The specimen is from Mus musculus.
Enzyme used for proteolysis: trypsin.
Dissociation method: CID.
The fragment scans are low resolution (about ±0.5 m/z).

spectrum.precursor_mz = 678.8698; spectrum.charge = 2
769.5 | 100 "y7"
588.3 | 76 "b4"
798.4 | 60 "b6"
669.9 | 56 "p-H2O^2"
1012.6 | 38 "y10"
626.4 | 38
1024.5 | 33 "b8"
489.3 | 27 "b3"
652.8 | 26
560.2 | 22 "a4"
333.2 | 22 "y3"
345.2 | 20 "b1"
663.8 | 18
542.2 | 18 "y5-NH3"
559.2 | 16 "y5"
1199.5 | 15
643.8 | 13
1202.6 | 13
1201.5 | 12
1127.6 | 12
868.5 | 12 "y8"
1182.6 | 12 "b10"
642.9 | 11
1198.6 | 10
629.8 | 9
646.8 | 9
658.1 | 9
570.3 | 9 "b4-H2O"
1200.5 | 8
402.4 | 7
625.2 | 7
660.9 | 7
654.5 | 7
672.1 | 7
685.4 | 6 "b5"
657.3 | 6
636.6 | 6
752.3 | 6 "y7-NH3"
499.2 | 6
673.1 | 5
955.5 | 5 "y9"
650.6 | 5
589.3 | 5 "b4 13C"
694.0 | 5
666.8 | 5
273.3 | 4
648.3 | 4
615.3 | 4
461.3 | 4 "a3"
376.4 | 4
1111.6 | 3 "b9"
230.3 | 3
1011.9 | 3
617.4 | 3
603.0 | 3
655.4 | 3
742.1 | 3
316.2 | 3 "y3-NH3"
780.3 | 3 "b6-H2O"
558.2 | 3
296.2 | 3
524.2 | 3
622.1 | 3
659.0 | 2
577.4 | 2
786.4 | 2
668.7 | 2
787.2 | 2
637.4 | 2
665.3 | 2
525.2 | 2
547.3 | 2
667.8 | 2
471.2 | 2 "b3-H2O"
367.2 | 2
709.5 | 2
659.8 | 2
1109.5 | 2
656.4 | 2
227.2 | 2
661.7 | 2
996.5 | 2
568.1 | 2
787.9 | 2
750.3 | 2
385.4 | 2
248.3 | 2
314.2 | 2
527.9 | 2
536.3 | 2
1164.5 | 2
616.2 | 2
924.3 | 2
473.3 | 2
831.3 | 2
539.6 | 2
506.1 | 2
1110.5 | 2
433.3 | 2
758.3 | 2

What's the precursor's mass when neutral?
Result 1355.725 Da; calc: (m/z − 1.00728) × 2.

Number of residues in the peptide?
Residue count: 11.

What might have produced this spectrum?
(tmt)-DGSVPLPESAR
Match confidence: almost certain

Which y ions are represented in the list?
y3, y5, y7, y8, y9 and y10.

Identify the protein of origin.
BTB/POZ domain-containing adapter for CUL3-mediated RhoA degradation protein 1 (Kctd13, Q8BGV7), residues 102 to 112.

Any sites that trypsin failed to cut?
Zero missed sites.